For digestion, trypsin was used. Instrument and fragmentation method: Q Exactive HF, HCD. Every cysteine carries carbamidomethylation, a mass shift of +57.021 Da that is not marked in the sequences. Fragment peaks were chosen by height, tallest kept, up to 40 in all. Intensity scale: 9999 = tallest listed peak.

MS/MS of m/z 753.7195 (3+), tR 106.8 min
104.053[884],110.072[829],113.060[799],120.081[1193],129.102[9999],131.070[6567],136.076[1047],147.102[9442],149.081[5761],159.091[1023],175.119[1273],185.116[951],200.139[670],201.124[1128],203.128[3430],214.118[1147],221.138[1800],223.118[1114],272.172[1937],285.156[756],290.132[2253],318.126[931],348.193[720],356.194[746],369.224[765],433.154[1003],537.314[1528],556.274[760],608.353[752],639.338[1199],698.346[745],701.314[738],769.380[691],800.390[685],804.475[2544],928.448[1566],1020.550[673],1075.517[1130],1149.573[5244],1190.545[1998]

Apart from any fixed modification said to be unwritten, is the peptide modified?
No, nothing to report.

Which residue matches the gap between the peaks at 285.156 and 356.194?
Subtraction gives 71.038, which matches the residue mass of alanine (A) (71.037).

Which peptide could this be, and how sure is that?
- AAAAAEAAAAAAAAGESEPVAPAPPR: 99%

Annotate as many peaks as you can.
175.119: y1, 272.172: y2, 369.224: y3, 185.116: y3^2, 537.314: y5, 608.353: y6, 804.475: y8, 1020.550: y10, 214.118: b3, 285.156: b4, 356.194: b5, 556.274: b7, 698.346: b9, 769.380: b10
Probably co-isolated: MWDFGAVNDAEPR (2+), giving 318.126: b2, 433.154: b3, 800.390: y7, 928.448: y9, 1075.517: y10, 1190.545: y11